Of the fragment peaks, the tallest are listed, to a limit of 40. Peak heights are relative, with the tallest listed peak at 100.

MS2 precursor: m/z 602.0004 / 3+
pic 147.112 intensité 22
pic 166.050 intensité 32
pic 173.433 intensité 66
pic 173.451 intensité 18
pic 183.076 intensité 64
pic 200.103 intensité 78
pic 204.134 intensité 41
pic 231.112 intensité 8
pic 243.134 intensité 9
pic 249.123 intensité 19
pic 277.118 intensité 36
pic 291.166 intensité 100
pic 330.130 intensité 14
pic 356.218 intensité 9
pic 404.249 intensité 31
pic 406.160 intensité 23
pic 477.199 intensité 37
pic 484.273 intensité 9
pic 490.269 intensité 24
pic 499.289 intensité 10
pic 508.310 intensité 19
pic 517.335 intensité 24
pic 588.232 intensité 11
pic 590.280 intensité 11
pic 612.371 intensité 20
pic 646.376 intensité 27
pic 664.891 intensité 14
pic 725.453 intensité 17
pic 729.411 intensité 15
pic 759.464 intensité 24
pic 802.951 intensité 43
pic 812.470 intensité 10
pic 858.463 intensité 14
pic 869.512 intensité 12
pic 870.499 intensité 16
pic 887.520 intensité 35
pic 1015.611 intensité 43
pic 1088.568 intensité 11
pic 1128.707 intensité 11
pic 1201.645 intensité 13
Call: AQFEEAIKQLEIISGK [99%]
Modifications: none
Elemental formula: C81H134N20O26
Theoretical neutral mass: 1802.9778 Da
Error: +0.9 ppm
Explained intensity: 78%
Backbone bonds with an ion: 13 of 15
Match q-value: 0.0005
Precursor neutral mass: 1802.979 Da
Annotated peaks:
pic 147.112 intensité 22 = y1
pic 166.050 intensité 32 = none
pic 173.433 intensité 66 = none
pic 173.451 intensité 18 = none
pic 183.076 intensité 64 = b2-NH3
pic 200.103 intensité 78 = b2
pic 204.134 intensité 41 = y2
pic 231.112 intensité 8 = none
pic 243.134 intensité 9 = LE internal
pic 249.123 intensité 19 = FE-CO internal
pic 277.118 intensité 36 = FE internal
pic 291.166 intensité 100 = y3
pic 330.130 intensité 14 = EEA internal
pic 356.218 intensité 9 = LEI internal
pic 404.249 intensité 31 = y4
pic 406.160 intensité 23 = FEE internal
pic 477.199 intensité 37 = FEEA internal
pic 484.273 intensité 9 = QLEI internal
pic 490.269 intensité 24 = none
pic 499.289 intensité 10 = KQLE internal
pic 508.310 intensité 19 = y9(2+)
pic 517.335 intensité 24 = y5
pic 588.232 intensité 11 = b5-NH3
pic 590.280 intensité 11 = none
pic 612.371 intensité 20 = none
pic 646.376 intensité 27 = y6
pic 664.891 intensité 14 = y12(2+)
pic 725.453 intensité 17 = none
pic 729.411 intensité 15 = y13(2+)
pic 759.464 intensité 24 = y7
pic 802.951 intensité 43 = y14(2+)
pic 812.470 intensité 10 = none
pic 858.463 intensité 14 = y15-NH3(2+)
pic 869.512 intensité 12 = y8-H2O
pic 870.499 intensité 16 = y8-NH3
pic 887.520 intensité 35 = y8
pic 1015.611 intensité 43 = y9
pic 1088.568 intensité 11 = none
pic 1128.707 intensité 11 = y10
pic 1201.645 intensité 13 = none

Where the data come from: Sample: Clostridioides difficile 630. Experimental condition: strain: 630; material: cell lysate; extract: RNA-bait pull-down eluate (streptavidin beads). The digesting enzyme was trypsin. Measured on Orbitrap Fusion (HCD).